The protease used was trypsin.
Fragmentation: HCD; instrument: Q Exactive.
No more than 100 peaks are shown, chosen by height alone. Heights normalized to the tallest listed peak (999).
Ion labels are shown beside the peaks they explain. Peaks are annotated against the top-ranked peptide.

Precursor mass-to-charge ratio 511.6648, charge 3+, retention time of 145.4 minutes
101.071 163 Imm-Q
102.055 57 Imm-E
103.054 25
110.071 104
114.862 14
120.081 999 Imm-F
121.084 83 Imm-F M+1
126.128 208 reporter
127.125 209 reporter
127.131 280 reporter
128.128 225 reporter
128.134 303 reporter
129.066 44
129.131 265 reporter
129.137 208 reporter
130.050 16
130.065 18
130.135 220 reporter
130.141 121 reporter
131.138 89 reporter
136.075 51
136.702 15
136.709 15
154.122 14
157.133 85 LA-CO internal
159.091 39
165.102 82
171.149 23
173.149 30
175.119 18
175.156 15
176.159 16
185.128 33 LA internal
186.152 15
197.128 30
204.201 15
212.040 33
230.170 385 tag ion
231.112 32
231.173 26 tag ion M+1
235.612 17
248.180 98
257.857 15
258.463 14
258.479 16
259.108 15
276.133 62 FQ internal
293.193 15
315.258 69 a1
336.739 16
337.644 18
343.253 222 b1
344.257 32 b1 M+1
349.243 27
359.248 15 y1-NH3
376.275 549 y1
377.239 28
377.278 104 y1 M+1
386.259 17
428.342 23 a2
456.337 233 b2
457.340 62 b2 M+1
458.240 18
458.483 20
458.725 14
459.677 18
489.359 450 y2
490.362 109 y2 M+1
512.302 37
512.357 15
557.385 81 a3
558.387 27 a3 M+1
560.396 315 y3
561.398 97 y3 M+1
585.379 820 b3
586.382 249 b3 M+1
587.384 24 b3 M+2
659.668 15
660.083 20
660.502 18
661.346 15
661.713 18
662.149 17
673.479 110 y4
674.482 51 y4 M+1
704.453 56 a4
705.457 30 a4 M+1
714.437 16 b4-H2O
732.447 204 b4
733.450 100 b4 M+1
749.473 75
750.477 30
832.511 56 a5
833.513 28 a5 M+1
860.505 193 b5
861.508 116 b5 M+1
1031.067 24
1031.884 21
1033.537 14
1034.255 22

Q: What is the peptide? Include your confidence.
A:
1) [TMT6plex]-LLEFQLALK[TMT6plex] - almost certain

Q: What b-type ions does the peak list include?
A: b1, b2, b3, b4 and b5.